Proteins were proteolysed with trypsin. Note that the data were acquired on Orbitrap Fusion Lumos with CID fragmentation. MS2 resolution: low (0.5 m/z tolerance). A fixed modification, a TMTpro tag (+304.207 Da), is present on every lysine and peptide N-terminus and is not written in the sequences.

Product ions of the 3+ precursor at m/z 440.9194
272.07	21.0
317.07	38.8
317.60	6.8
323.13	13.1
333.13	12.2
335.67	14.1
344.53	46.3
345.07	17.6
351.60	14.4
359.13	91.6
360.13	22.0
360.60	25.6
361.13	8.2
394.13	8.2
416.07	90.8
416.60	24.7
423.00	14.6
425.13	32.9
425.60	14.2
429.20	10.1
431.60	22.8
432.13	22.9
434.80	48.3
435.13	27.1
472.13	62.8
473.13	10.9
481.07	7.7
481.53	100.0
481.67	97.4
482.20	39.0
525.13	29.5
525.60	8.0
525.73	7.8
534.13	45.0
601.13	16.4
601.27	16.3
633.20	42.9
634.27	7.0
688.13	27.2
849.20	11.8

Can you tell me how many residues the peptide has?
Length: 10 residues.

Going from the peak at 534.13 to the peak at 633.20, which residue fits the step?
The two peaks differ by 99.07; this matches valine (V), residue mass 99.07.

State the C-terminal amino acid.
R, arginine.

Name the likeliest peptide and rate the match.
ASAVSELSPR
Assignment confidence: 0.99
Alternative assignments: -

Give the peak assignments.
b7(2+) = 481.53, y3 = 359.13, b6-18(2+) = 416.07, y4 = 472.13, precursor-18(3+) = 434.80, y6(2+) = 344.53, b3 = 534.13, b4 = 633.20, b6(2+) = 425.13, b8(2+) = 525.13, y6 = 688.13, b5(2+) = 360.60, y3+i = 360.13, y2 = 272.07, y5 = 601.13, b5-18(2+) = 351.60, y6-18(2+) = 335.67, b6 = 849.20, y7(2+) = 394.13, b4+i = 634.27

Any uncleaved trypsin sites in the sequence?
No missed sites.

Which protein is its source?
Thyroid hormone receptor-associated protein 3 (THRAP3, Q9Y2W1), residues 236 to 245.

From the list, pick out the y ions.
y2, y3, y4, y5, y6 and y7.

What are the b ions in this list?
b3, b4, b5, b6, b7 and b8.